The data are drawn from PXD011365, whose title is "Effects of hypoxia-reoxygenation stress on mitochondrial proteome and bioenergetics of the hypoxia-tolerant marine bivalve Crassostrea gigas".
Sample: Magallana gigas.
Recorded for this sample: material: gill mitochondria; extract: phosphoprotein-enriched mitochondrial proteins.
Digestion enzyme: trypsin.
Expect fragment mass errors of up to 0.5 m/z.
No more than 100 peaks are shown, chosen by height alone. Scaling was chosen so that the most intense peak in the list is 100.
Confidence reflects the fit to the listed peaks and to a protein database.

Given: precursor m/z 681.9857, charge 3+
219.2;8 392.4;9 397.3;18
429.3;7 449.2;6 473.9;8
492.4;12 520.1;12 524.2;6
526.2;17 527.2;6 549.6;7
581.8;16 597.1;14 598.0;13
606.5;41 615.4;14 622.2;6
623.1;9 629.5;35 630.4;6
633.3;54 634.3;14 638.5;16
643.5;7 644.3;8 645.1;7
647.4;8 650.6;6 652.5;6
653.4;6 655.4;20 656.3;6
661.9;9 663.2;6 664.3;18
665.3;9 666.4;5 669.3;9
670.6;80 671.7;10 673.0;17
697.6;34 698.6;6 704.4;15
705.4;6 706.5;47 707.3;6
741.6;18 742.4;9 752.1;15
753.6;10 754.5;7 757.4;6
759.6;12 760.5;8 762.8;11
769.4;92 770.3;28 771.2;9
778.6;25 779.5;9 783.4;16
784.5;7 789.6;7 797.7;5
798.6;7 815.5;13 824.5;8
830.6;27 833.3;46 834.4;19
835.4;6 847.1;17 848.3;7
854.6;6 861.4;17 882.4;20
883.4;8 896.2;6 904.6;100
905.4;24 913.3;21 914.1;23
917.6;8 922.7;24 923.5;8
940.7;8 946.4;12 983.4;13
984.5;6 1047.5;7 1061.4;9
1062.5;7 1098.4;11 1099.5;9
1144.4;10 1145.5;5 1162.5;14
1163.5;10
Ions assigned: 397.3: y3; 526.2: y4; 655.4: y5; 769.4: y6; 882.4: y7; 983.4: y8; 492.4: y8^2+; 1098.4: y9; 606.5: y10^2+; 670.6: y11^2+; 706.5: y12^2+; 762.8: y13^2+; 798.6: y14^2+; 913.3: y16^2+; 219.2: b2; 449.2: b4; 633.3: b6; 704.4: b7; 833.3: b8; 946.4: b9; 473.9: b9^2+; 1162.5: b11; 581.8: b11^2+; 638.5: b12^2+; 824.5: b15^2+; 697.6: y12-H2O^2+; 904.6: y16-H2O^2+; 629.5: b12-H2O^2+; 527.2: y4 iso1; 634.3: b6 iso1; 656.3: y5 iso1; 705.4: b7 iso1; 770.3: y6 iso1; 834.4: b8 iso1; 883.4: y7 iso1; 984.5: y8 iso1; 1099.5: y9 iso1; 1163.5: b11 iso1
Proposed peptide: AFDDAIAELDTLNEESYK
Confidence in the match: 0.99
Modifications: none; Share of listed intensity explained: 58%; Neutral mass: 2042.935 Da